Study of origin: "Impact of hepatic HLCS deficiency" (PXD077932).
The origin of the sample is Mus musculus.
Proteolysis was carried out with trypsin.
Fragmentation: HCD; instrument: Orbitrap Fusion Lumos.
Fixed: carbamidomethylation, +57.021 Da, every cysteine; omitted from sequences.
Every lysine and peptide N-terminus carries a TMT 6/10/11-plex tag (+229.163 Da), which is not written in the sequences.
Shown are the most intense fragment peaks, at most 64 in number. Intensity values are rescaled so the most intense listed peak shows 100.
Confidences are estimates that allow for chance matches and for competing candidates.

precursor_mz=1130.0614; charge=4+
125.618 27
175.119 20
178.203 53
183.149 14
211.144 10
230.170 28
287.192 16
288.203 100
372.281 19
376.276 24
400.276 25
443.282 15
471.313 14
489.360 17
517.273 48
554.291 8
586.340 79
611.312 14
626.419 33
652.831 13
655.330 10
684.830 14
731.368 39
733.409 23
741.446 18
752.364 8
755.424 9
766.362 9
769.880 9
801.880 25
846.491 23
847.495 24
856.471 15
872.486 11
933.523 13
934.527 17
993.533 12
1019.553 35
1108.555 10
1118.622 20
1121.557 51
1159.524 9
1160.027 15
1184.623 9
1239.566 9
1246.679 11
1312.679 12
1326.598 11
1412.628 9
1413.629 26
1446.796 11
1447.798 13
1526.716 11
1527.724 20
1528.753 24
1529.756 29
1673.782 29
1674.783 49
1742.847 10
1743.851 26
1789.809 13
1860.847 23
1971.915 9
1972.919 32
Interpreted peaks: 230.170 (tag ion), 376.276 (y1), 443.282 (b2), 489.360 (y2), 554.291 (b8^2), 611.312 (b9^2), 626.419 (y3), 655.330 (PILTDD internal), 684.830 (b10^2), 741.446 (y4), 755.424 (b5), 766.362 (b11^2), 801.880 (b12^2), 856.471 (b6), 872.486 (y5), 993.533 (b7), 1019.553 (y6), 1118.622 (y7), 1159.524 (b19^2), 1160.027 (b19^2 iso1), 1246.679 (y8), 1446.796 (y10), 1447.798 (y10 iso1)
Putative peptide: VNPSQTHNNM[Oxidation]YAWGQESGAPILTDDVSLQVFMDHLK, probability 0.99
Modifications: oxidation on M10
Calculated monoisotopic mass: 4516.2197 Da
Bond coverage: 19 of 35
Protein: Protein transport protein Sec23A (Sec23a, Q01405)
Order not fixed by the main ion series: V1-N2, P3-Q5, W13-A19, P20-V26, S27-L28